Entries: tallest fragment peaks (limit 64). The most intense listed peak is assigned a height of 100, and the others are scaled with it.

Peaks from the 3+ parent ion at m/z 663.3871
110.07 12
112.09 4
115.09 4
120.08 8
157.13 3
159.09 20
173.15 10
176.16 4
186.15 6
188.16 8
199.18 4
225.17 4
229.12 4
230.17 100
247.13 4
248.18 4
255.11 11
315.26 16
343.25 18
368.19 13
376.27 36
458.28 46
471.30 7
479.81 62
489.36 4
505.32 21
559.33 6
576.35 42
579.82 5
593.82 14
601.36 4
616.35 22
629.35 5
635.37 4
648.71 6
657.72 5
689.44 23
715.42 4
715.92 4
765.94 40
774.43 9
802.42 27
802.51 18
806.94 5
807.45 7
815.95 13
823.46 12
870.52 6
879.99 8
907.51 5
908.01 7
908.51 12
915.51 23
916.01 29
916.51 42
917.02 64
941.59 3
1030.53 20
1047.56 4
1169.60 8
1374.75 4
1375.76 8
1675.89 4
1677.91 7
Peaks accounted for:
y1 +K(+229.16) 376.27
y2 +E 505.32
y3 +A 576.35
y4 +I 689.44
y5 +L 802.51
y6(2+) +R 479.81
y10(2+) 715.42
y11(2+) +T 765.94
y12(2+) +D 823.46
b1 +(+229.16)-I 343.25
b2 +D 458.28
b3 +T 559.33
b4 +G 616.35
b5 +W 802.42
b6 +L 915.51
b7 +D 1030.53
b8(2+) +R 593.82
b12(2+) 806.94
y6-NH3 941.59
y6-NH3(2+) 471.30
b8-NH3 1169.60
a1 315.26
a5 774.43
p-NH3(3+) 657.72
internal-LD 229.12
immonium R-NH3 112.09
immonium W 159.09
cleaved tag 230.17
y10(2+) M+1 715.92
b12(2+) M+1 807.45
Suggested sequence: (+229.16)-IDTGWLDRLIAEK(+229.16)
Chance of being right: 0.99
Elemental formula: C85[13C]8H152N20[15N]2O25 | Theoretical neutral mass: 1987.1508 Da | Mass error: -5.7 ppm | Intensity explained: 65% | Cleavages seen: 12 of 12 | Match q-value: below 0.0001 | Source protein: Acetyl-CoA carboxylase 1 (Acaca, Q5SWU9) | Residues: 607-619 | Species: Mus musculus

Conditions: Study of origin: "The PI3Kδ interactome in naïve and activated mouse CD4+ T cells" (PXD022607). Organism of origin: Mus musculus. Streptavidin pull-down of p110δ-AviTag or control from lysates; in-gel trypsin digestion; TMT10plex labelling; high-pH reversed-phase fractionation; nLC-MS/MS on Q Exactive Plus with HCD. Sample details: material: CD4+ T cell blasts; extract: streptavidin affinity purification; mixed: p110δ-AviTag vs control pull-down, unstimulated vs TCR-stimulated. Digestion: trypsin. The instrument was Q Exactive Plus, and the fragmentation method was HCD.